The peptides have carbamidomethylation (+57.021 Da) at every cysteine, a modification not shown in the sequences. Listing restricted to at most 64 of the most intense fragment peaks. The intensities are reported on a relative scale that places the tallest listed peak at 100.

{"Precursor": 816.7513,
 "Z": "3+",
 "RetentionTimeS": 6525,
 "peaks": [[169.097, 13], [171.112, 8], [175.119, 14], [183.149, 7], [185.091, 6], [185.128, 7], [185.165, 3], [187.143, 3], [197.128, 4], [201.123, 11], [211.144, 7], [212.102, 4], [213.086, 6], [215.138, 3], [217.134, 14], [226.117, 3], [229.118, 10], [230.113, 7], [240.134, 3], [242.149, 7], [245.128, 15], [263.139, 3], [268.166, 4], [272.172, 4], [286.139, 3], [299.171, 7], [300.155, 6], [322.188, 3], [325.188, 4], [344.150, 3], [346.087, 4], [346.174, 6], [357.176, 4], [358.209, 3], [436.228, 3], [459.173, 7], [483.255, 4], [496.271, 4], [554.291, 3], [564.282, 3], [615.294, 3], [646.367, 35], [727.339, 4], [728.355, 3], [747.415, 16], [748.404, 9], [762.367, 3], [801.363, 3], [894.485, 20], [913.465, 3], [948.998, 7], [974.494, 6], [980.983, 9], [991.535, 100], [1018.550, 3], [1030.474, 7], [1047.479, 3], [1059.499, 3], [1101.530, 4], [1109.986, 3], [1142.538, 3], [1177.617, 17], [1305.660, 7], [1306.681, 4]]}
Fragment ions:
m/z 175.119: y1 +R
m/z 322.188: y2 +F
m/z 436.228: y3 +N
m/z 646.367: y5 +PL
m/z 747.415: y6 +T
m/z 894.485: y7 +F
m/z 991.535: y8 +P
m/z 496.271: y8^2
m/z 1177.617: y9 +W
m/z 1305.660: y10 +Q
m/z 974.494: y16^2
m/z 171.112: b2 +GI
m/z 299.171: b3 +Q
m/z 1030.474: b10
m/z 483.255: b5-H2O
m/z 554.291: b6-H2O
m/z 183.149: int PL-CO
m/z 185.128: int AL
m/z 201.123: int LD-CO
m/z 211.144: int PL
m/z 212.102: int QT-H2O
m/z 217.134: int PF-CO
m/z 229.118: int LD
m/z 230.113: int QT
m/z 242.149: int IQ
m/z 245.128: int PF
m/z 300.155: int ALD
m/z 325.188: int PLN
m/z 346.087: int DDD
m/z 346.174: int PFT
m/z 357.176: int DIQ
m/z 459.173: int LDDD
Assignment: GIQTTALDDDIQWPFTPLNFR - 90%
PTMs: none
Calculated mass: 2447.2121 Da
Backbone bonds with an ion: 13 of 20
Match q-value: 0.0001
Organism: Phaeocystis antarctica
Observed mass: 2447.232 Da

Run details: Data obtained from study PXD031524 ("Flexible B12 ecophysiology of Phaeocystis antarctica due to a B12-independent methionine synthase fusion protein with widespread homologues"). Taxon: Phaeocystis antarctica. Proteins were subjected to digestion with trypsin. MS used: Q Exactive.